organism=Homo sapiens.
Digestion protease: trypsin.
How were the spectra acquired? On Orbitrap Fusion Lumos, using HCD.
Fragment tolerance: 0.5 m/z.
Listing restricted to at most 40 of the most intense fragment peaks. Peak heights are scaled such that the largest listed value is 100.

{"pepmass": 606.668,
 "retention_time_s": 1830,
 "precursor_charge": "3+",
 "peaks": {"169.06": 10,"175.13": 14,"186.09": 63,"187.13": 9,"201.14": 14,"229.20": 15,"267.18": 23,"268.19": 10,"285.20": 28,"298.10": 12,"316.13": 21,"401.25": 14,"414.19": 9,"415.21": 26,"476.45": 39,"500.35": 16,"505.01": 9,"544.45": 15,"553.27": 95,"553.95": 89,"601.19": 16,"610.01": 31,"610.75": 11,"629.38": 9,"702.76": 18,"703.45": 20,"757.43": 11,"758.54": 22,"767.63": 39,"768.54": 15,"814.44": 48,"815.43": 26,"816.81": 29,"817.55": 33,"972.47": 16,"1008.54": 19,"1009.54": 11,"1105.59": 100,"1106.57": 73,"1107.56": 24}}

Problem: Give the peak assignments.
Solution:
y1 175.13
y3 401.25
y3 2+ 201.14
y4 500.35
y5 629.38
y6 757.43
y7 814.44
y8 2+ 476.45
y9 1008.54
y9 2+ 505.01
y10 1105.59
y10 2+ 553.27
y11 2+ 610.01
y13 2+ 702.76
y14 2+ 767.63
y15 2+ 816.81
b2 186.09
b3 285.20
b4 414.19
y10-H2O 2+ 544.45
y14-H2O 2+ 758.54
b2-NH3 169.06
b3-H2O 267.18
y7 M+1 815.43
y9 M+1 1009.54
y10 M+1 1106.57

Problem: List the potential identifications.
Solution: GKVEADIPGHGQEVLIR, 99%

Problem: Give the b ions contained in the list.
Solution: b2, b3 and b4.

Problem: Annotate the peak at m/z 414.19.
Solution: At m/z 414.19: b4, corresponding to the first 4 residues (GKVE), charge 1+.

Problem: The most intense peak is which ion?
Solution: The signal at m/z 1105.59 corresponds to y10, namely the last 10 residues (PGHGQEVLIR), charge 1+.

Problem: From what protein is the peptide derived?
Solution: Myoglobin (MB, P02144), residues 16 to 32.